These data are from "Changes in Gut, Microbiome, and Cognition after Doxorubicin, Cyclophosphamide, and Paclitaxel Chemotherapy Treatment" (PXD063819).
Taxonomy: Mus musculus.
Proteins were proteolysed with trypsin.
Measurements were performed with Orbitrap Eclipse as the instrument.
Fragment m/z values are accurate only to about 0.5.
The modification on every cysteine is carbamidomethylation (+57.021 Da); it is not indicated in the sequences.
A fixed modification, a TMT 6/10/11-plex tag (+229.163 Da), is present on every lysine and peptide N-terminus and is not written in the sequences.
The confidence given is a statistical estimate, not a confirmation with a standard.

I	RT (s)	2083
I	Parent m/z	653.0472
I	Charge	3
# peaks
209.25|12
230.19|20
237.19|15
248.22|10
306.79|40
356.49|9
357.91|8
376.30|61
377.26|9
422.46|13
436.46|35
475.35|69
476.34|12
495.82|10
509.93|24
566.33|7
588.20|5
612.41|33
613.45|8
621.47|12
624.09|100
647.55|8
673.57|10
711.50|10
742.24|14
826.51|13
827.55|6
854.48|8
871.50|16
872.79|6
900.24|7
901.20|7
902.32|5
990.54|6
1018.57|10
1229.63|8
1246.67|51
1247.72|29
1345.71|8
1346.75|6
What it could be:
#1 RENLEFIDVHVK | confident, 99%
Modified residues: only the fixed ones | Molecular formula: C83[13C]8H147N21[15N]2O24 | Explained intensity: 81% | Backbone bonds with an ion: 7 of 11 | Protein's organism: Mus musculus | Order not fixed by the main ion series: R1-E5
Peaks accounted for: 306.79 y3^2 | 356.49 y4^2 | 376.30 y1 | 377.26 y1+i | 436.46 b5^2 | 475.35 y2 | 476.34 y2+i | 509.93 b6^2 | 566.33 b7^2 | 612.41 y3 | 613.45 y3+i | 624.09 b8^2 | 673.57 b9^2 | 711.50 y4 | 742.24 b10^2 | 826.51 y5 | 827.55 y5+i | 854.48 b5-NH3 | 871.50 b5 | 990.54 a6 | 1018.57 b6 | 1229.63 b8-NH3 | 1246.67 b8 | 1247.72 b8+i | 1345.71 b9 | 1346.75 b9+i